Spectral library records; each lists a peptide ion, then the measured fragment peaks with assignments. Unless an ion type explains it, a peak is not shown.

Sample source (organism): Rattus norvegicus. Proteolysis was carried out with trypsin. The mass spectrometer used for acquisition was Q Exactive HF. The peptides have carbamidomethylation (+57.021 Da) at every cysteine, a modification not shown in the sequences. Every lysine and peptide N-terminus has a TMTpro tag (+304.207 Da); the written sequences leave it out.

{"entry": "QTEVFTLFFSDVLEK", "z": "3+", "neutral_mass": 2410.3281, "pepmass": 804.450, "peaks": [[120.081, 649, "F immonium"], [197.128, 25, "internal TL-H2O"], [215.139, 31, "internal TL"], [233.165, 25, "internal LF-CO"], [261.160, 26, "internal LF"], [267.149, 76, "internal FF-CO"], [295.144, 53, "internal FF"], [302.135, 25, "internal SDV"], [305.215, 52, "whole tag"], [332.124, 33, "internal FSD-H2O"], [350.135, 48, "internal FSD"], [433.273, 51, "b1"], [451.320, 461, "y1"], [497.204, 36, "internal FFSD"], [534.322, 39, "b2"], [562.352, 66, "y2-H2O"], [580.363, 493, "y2"], [645.355, 44, "b3-H2O"], [663.364, 453, "b3"], [693.447, 532, "y3"], [734.437, 36, "a4"], [762.432, 748, "b4"], [792.516, 128, "y4"], [907.542, 87, "y5"], [909.500, 391, "b5"], [982.553, 33, "a6"], [992.538, 999, "b6-H2O"], [994.575, 147, "y6"], [1010.548, 642, "b6"], [1105.622, 515, "b7-H2O"], [1123.632, 293, "b7"], [1141.644, 78, "y7"], [1270.702, 143, "b8"], [1288.716, 30, "y8"]]}
Probability: 99%

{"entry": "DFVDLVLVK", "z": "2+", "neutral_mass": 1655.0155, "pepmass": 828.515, "peaks": [[120.081, 38, "F immonium"], [305.215, 39, "whole tag"], [420.242, 76, "b1"], [451.320, 170, "y1"], [539.316, 12, "a2"], [550.389, 85, "y2"], [567.310, 49, "b2"], [638.383, 21, "a3"], [663.473, 138, "y3"], [666.379, 60, "b3"], [762.542, 57, "y4"], [781.406, 194, "b4"], [866.495, 12, "a5"], [875.625, 73, "y5"], [894.489, 153, "b5"], [965.564, 22, "a6"], [990.652, 50, "y6"], [993.558, 214, "b6"], [1089.722, 18, "y7"], [1106.643, 151, "b7"], [1205.712, 89, "b8"], [1236.790, 34, "y8"], [1656.023, 999, "precursor"]]}
Probability: 99%